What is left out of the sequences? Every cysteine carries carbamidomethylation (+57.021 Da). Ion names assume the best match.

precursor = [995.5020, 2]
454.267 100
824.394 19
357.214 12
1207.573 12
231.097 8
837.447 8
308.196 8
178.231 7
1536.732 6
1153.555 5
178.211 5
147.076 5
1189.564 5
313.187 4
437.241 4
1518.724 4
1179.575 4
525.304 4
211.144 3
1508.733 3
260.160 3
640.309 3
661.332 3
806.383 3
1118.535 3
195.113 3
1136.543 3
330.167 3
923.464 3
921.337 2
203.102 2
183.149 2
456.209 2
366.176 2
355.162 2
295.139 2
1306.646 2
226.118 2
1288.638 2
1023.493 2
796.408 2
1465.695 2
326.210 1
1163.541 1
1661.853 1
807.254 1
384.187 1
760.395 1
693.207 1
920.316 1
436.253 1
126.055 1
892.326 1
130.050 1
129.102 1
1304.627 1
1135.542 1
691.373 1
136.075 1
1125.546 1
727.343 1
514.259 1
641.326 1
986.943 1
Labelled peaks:
147.076  y(1) +Q
260.160  y(2) +L
357.214  y(3) +P
454.267  y(4) +P
525.304  y(5) +A
837.447  y(9)
231.097  b(2) +TE
330.167  b(3) +V
1153.555  b(11)
1465.695  b(15)
1536.732  b(16) +A
130.050  y(1)-NH3
436.253  y(4)-H2O
437.241  y(4)-NH3
1135.542  b(11)-H2O
1518.724  b(16)-H2O
203.102  a(2)
1508.733  a(16)
183.149  internal PL-CO
195.113  internal PP
211.144  internal PL
308.196  internal PPL
313.187  internal PSK
384.187  internal PGGTA
514.259  internal PSKGGS
136.075  immonium Y
Ranked matches:
1. TEVPSKGGSFYPGGTAPPLQ - 90%
Modified residues: none
Molecular formula: C90H136N22O29
Monoisotopic mass: 1988.9844 Da
Matched intensity: 64%
Cleavages seen: 8 of 19
Neutral mass: 1988.989 Da

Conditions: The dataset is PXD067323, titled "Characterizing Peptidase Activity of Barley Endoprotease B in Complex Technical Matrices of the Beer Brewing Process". Organisms in this study: Hordeum vulgare subsp. vulgare and Komagataella phaffii. The peptides under study were measured in the absence of a protease digestion step. Acquisition details: instrument Orbitrap Fusion Lumos, fragmentation HCD.